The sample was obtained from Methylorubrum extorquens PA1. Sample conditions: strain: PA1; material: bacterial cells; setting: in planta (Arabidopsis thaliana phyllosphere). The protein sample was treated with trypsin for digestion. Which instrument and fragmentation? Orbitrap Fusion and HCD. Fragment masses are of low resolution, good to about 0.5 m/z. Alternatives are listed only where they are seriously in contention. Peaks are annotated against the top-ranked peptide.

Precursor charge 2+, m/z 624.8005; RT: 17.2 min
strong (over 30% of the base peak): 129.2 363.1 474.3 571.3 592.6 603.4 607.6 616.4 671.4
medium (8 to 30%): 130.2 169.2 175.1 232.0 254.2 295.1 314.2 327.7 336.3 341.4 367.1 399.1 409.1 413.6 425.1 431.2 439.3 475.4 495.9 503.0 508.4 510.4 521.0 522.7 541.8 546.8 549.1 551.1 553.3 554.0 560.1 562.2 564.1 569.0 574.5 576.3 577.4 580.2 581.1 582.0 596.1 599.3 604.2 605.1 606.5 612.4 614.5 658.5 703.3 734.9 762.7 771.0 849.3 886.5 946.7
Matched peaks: -
Assignment: no peptide assigned
Measured neutral mass: 1247.586 Da